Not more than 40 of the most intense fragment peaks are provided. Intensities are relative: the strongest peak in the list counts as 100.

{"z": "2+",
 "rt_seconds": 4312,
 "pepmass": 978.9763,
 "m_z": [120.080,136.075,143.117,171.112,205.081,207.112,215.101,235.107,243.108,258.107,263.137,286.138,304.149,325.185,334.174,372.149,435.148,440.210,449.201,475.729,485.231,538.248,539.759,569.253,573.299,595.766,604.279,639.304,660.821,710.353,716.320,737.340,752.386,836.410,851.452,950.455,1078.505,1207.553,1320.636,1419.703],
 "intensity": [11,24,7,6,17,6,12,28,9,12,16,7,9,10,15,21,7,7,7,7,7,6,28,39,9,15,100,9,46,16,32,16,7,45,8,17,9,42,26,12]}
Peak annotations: 205.08 y_2 +DA | 304.15 y_3 +V | 538.25 y_5 +YA | 325.19 b_3 +NPI | 440.21 b_4 +D | 569.25 b_5 +E | 737.34 b_7 +PA | 836.41 b_8 +V | 950.46 b_9 +N | 1078.51 b_10 +Q | 1207.55 b_11 +E | 1320.64 b_12 +L | 1419.70 b_13 +V | 286.14 y_3-H2O | 334.17 int VYA | 372.15 int NQE | 449.20 int YAVD | 485.23 int NQEL | 639.30 int PAVNQE | 136.08 immonium Y
Likeliest peptide: NPIDEPAVNQELVYAVDA (firm)
Modified residues: none
Theoretical neutral mass: 1955.9476 Da
Precursor error: -4.9 ppm
Matched intensity: 47%
Bond coverage: 12 of 17
Source protein: Filamin-A-like (LOC116305872, A0A6P8IWE9)
Protein positions: 1526-1543
Observed mass: 1955.938 Da
Residues the ladder does not order: N1-I3, P6-A7, Y14-A15, D17-A18

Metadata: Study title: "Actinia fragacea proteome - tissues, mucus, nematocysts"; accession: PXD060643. Source species: Actinia fragacea. Conditions of this sample: extract: SDT buffer protein extract, trypsin digest. Proteins were cut into peptides with trypsin. Setup: Q Exactive HF, HCD.